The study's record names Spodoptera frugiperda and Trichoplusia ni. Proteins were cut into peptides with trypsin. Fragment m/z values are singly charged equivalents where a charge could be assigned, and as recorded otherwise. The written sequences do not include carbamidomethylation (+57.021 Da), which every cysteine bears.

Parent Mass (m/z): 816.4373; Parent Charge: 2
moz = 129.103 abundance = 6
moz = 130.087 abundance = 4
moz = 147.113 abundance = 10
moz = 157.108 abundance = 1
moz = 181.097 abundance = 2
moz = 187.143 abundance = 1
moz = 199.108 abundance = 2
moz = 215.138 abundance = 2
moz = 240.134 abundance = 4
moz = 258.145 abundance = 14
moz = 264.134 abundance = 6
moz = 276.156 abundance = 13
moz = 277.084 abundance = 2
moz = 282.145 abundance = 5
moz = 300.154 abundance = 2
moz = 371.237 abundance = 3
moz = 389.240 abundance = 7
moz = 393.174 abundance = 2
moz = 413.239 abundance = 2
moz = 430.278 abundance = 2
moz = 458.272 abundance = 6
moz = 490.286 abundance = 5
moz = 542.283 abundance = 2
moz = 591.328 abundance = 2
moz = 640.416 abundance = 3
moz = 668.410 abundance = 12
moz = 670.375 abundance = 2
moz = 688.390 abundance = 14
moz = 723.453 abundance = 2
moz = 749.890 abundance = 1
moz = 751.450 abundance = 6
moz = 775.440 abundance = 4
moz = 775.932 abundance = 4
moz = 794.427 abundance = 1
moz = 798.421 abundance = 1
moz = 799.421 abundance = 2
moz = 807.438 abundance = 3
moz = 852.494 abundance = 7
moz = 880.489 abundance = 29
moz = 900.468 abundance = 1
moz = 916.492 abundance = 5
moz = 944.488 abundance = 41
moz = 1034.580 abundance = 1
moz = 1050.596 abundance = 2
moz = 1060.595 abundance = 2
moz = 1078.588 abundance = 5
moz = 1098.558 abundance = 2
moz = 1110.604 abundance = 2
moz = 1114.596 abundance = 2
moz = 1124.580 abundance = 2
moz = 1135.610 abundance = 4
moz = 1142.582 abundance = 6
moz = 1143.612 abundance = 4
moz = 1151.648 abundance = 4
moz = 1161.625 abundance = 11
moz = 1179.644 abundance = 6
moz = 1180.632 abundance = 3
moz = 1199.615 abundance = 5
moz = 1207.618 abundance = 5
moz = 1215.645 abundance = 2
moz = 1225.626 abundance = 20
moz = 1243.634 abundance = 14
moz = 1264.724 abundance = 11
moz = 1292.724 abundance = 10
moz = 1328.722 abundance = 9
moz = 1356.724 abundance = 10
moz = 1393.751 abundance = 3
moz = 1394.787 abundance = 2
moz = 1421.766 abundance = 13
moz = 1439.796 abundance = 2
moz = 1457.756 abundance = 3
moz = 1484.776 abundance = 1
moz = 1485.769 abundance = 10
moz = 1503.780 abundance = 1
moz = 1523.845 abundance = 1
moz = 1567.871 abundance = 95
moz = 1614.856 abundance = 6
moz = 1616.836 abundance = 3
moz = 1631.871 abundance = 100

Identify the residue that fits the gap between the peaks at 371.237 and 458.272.
The gap is 87.035, which matches serine (S), residue mass 87.032.

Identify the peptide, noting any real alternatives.
RITSPLM[+15.9949]EPTTIEK (99%)

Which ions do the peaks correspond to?
y_1-H2O: 129.10
y_1-NH3: 130.09
y_1: 147.11
y_2-H2O: 258.15
y_2: 276.16
internal-PTT-H2O: 282.15
internal-PTT: 300.15
b_3: 371.24
y_3: 389.24
internal-PTTI: 413.24
a_4: 430.28
b_4: 458.27
y_4: 490.29
internal-PTTIE: 542.28
y_5: 591.33
a_6: 640.42
b_6: 668.41
y_6-H2O: 670.38
y_6: 688.39
b_7-CH4SO: 751.45
b_7-NH3: 798.42
y_7-H2O: 799.42
precursor-H2O²⁺: 807.44
b_8-CH4SO: 880.49
y_8-CH4SO: 900.47
a_8: 916.49
b_8: 944.49
b_10-CH4SO: 1078.59
y_10-CH4SO: 1110.60
a_10: 1114.60
b_10-H2O: 1124.58
b_10: 1142.58
b_11-CH4SO: 1179.64
a_11: 1215.65
b_11-H2O: 1225.63
b_11: 1243.63
b_12-CH4SO: 1292.72
a_12: 1328.72
b_12: 1356.72
b_13-CH4SO: 1421.77
y_13-H2O: 1457.76
b_13: 1485.77
precursor: 1631.87